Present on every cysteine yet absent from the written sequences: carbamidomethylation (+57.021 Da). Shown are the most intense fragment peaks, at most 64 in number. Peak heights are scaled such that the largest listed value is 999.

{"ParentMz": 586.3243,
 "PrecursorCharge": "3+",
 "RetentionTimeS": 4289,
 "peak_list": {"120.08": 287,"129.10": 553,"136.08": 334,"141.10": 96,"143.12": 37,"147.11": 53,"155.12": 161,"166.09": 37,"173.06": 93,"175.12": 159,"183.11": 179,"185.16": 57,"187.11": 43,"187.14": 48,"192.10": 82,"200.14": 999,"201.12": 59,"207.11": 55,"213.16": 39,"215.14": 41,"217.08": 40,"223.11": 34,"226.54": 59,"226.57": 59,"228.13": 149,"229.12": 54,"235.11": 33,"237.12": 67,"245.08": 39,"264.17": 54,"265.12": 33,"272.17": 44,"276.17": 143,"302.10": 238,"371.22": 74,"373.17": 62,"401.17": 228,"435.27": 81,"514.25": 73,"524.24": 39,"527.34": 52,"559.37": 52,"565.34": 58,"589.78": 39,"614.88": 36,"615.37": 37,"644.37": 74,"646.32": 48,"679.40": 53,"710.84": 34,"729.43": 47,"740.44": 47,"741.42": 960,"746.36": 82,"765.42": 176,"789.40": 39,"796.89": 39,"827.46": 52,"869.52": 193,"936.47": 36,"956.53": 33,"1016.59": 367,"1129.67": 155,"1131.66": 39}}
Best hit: NIGDEVIFKPGGIIQ(deam)R [0.95]
Theoretical neutral mass: 1755.9519 Da
Precursor error: -0.5 ppm
Bond coverage: 9 of 15
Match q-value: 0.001
From protein: D-Lysine 5,6-aminomutase alpha subunit (Ferpe_0545, H9UAZ0)
Protein's organism: Fervidobacterium pennivorans
Precursor neutral mass: 1755.951 Da
Order not shown by the fragments: N1-I2, G3-D4, G11-Q15
Annotated peaks: 200.14 a2; 741.42 y7; 1016.59 y9; 120.08 Imm-F; 302.10 internal GDE; 401.17 internal GDEV; 869.52 y8; 765.42 y14(2+); 175.12 y1; 1129.67 y10; 228.13 b2; 276.17 internal FK; 173.06 internal GD; 435.27 y8(2+); 371.22 y7(2+); 644.37 y6; 201.12 internal EV-CO; 565.34 y10(2+); 185.16 internal VI-CO; 229.12 internal EV; 679.40 y12(2+); 217.08 internal DE-CO; 245.08 internal DE; 213.16 internal VI; 615.37 y11(2+) M+1; 614.88 y11(2+)

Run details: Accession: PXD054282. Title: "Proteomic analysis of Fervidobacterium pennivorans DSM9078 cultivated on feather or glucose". Source organism: Fervidobacterium pennivorans DSM 9078. Experimental condition: strain: DSM 9078; genome: CP003260. Enzymatic digestion was performed using trypsin. Source instrument: Orbitrap Exploris 480.